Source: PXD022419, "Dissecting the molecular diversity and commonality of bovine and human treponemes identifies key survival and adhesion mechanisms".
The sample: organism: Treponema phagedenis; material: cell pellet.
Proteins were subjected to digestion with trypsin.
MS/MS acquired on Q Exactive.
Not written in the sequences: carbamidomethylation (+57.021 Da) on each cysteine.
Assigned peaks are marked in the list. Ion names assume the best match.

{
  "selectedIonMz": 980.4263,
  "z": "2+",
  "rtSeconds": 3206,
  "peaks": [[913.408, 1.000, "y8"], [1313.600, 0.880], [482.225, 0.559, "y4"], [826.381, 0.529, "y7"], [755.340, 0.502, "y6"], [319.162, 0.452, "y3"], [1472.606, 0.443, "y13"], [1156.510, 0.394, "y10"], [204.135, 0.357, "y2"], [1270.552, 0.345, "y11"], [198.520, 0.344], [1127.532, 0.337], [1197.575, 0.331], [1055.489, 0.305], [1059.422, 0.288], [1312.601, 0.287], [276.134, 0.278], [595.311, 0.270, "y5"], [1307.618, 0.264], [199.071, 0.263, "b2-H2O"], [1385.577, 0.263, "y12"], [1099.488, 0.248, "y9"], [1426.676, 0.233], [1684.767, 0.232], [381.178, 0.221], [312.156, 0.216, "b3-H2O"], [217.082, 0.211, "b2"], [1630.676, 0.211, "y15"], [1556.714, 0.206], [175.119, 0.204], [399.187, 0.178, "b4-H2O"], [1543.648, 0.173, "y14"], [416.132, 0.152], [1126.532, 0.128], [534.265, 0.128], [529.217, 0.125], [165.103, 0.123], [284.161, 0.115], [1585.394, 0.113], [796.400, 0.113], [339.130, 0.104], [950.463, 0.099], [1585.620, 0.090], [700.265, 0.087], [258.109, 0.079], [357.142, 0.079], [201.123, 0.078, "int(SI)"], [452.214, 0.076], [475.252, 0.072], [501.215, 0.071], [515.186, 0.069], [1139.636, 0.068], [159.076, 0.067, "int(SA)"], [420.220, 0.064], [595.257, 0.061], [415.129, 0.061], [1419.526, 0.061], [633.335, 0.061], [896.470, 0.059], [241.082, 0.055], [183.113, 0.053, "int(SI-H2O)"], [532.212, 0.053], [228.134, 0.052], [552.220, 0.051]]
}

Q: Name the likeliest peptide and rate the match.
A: ESISASDNGWSACLYDGK
Confidence in the match: 99%

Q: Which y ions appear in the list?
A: y2, y3, y4, y5, y6, y7, y8, y9, y10, y11, y12, y13, y14 and y15.